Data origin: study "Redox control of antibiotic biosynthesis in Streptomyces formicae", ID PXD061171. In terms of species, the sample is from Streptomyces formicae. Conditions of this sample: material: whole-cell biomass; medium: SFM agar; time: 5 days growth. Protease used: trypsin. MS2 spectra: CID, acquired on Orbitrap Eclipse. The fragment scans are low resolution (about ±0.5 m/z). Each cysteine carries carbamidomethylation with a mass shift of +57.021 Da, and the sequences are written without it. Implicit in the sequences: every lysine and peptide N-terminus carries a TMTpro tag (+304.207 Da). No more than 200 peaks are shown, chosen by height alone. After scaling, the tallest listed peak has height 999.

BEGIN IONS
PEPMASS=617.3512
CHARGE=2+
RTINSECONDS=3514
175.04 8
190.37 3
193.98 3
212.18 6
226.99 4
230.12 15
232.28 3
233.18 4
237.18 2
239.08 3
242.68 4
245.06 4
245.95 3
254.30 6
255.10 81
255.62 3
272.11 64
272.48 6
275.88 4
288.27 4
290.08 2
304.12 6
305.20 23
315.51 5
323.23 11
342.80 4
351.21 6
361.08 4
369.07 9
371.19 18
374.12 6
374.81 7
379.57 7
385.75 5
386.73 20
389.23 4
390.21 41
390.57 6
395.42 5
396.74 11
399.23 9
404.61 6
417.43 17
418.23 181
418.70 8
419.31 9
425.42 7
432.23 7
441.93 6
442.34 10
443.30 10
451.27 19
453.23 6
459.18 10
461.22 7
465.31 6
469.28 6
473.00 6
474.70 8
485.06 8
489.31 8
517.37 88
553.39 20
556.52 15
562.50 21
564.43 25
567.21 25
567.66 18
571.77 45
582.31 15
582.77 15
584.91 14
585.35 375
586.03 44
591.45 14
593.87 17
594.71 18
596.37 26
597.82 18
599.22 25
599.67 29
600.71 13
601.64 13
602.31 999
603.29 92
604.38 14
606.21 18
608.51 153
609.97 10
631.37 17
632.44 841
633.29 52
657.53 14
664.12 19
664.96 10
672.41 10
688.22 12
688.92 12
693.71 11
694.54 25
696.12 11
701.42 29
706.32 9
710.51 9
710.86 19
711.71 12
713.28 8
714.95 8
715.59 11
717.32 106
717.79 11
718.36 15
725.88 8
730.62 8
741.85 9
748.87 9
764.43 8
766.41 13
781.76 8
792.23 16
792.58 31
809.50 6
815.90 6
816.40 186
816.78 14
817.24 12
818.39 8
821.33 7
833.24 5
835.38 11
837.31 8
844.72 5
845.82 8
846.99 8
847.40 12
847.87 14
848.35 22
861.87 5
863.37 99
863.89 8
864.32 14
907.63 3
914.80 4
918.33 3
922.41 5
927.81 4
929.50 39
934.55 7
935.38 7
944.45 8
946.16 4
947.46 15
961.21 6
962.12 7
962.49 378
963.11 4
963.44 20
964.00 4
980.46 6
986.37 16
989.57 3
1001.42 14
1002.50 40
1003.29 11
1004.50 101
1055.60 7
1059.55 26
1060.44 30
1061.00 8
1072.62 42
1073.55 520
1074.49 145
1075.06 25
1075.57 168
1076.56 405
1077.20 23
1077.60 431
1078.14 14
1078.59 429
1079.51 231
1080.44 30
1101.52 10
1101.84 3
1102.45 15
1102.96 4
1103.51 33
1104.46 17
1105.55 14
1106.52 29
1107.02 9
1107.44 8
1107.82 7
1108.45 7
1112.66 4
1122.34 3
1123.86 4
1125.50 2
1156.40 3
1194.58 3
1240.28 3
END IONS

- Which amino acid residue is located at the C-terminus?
  It is arginine (R).

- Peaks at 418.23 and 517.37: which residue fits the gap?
  Gap: 99.14 | Match: valine (V) | Residue mass: 99.07

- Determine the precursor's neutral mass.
  1232.688 Da. Working: subtract the proton mass 1.00728 from the m/z, then multiply by 2.

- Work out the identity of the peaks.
  y2 +PR 272.11; y5 +CAV 602.31; y6 +D 717.32; y7 +V 816.40; b1 +L 418.23; b2 +V 517.37; b3 +D 632.44; b4 +C 792.58; b5 +A 863.37; b6 +V 962.49; b7 +P 1059.55; y2-17 255.10; a1 390.21; precursor-18^2+ 608.51; y5 isotope 603.29; b3 isotope 633.29

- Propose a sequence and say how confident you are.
  LVDCAVPR, 0.99